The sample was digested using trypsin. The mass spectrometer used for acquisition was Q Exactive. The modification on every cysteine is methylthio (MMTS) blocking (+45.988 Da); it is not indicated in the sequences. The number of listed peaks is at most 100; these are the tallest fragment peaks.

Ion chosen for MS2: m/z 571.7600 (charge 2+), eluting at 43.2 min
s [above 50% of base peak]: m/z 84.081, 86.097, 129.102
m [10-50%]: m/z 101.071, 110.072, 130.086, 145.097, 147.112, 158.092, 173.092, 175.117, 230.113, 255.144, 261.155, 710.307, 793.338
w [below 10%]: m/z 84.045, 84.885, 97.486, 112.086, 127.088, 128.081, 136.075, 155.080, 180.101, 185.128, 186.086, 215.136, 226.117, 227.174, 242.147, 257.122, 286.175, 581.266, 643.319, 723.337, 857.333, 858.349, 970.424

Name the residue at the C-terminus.
Arginine (R)

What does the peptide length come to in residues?
9 residues.

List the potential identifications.
  TALM[Oxidation]EQYDR, 99%

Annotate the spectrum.
* 86.097 = imm(L/I)
* 175.117 = y(1)+
* 710.307 = y(5)+
* 173.092 = b(2)+
* 145.097 = a(2)+
* 158.092 = y(1)-NH3+
* 101.071 = imm(Q)
* 857.333 = y(6)+
* 136.075 = imm(Y)
* 970.424 = y(7)+
* 84.045 = imm(E-H2O)
* 286.175 = b(3)+
* 185.128 = AL internal
* 155.080 = b(2)-H2O+
* 581.266 = y(4)+
* 112.086 = imm(R-NH3)

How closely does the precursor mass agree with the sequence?
The error is -1.7 ppm relative to the theoretical m/z of 571.7610.